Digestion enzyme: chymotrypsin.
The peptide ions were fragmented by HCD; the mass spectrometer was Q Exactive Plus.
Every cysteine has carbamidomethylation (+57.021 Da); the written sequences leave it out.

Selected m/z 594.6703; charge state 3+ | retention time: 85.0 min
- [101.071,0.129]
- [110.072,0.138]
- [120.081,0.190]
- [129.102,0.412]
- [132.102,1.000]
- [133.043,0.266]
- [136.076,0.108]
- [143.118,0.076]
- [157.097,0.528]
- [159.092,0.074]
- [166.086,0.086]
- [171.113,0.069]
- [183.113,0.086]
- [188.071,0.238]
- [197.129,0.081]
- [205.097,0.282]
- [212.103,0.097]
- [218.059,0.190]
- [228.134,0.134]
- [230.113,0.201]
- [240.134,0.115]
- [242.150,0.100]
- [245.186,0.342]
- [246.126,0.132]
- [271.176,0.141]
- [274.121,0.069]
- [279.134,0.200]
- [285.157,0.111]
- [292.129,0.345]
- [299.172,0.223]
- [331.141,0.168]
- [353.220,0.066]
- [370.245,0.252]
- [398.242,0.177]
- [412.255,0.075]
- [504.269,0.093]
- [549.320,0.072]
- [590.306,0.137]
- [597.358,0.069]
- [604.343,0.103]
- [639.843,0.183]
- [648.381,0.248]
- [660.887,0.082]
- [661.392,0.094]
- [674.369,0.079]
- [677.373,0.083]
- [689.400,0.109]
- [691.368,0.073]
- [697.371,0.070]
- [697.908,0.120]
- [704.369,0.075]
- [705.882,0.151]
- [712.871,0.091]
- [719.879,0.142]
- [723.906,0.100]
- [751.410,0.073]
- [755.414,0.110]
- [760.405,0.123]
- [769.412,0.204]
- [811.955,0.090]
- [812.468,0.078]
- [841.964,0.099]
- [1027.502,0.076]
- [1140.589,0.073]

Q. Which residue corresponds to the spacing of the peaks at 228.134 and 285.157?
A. The distance between the peaks is 57.023, which fits the residue mass of glycine (G), 57.021.

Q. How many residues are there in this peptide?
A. Number of residues: 17.

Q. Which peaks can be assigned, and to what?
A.
mz,ion
132.102,y1
245.186,y2
841.964,y16²⁺
157.097,b2
228.134,b3
285.157,b4
398.242,b5
648.381,b7
604.343,b12²⁺
660.887,b13²⁺
689.400,b14²⁺
769.412,b15²⁺
760.405,b15-H2O²⁺
129.102,a2
370.245,a5
242.150,AGI internal
299.172,QIG internal
331.141,IGC internal
101.071,Imm-Q
110.072,Imm-H
133.043,Imm-C(cam)
661.392,b13²⁺ isotope

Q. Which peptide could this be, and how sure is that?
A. VGAGIIHTKTTQIGCLL (prob. 0.99)

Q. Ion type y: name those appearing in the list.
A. y1, y2 and y16.

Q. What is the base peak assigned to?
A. That peak, m/z 132.102, is y1: the last residue (L), charge 1+.

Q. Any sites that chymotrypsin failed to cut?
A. Total missed: 1 (after L16).

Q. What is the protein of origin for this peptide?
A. AP-2 complex subunit alpha-2 (AP2A2, O94973), residues 889 to 905.